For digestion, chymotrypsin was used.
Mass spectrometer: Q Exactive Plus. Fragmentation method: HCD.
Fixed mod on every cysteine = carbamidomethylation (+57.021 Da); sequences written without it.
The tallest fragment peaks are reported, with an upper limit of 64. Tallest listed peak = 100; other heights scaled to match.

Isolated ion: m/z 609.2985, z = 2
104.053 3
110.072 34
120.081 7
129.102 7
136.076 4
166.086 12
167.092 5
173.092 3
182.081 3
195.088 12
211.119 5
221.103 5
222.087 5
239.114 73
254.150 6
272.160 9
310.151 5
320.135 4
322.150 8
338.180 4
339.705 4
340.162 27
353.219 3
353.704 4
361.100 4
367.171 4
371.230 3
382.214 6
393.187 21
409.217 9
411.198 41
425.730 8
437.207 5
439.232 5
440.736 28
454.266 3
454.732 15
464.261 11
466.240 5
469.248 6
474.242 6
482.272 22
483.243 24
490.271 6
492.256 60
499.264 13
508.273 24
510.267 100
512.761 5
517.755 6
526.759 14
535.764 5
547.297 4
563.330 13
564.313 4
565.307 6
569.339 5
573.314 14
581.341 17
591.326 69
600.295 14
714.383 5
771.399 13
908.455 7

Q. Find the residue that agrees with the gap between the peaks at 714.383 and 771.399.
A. A gap of 57.016 fits glycine (G), residue mass 57.021.

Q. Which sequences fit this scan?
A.
1. SDLREIGHGSF (very strong, 99%)

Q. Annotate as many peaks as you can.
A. immonium H (110.072), y(9)(2+) (508.273), b(9)(2+) (483.243), b(8)(2+) (454.732), b(10)(2+) (526.759), prec-18(2+) (600.295), b(7) (771.399), y(9)-18(2+) (499.264), y(1) (166.086), b(8) (908.455), immonium F (120.081), b(10)-18(2+) (517.755), b(9)-18(2+) (474.242), b(6) (714.383)

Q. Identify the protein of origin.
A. Serine/threonine-protein kinase TAO2 (TAOK2, Q9UL54), residues 29 to 39.

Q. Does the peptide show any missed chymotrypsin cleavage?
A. 1 missed: after L3.

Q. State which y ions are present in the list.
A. y1 and y9.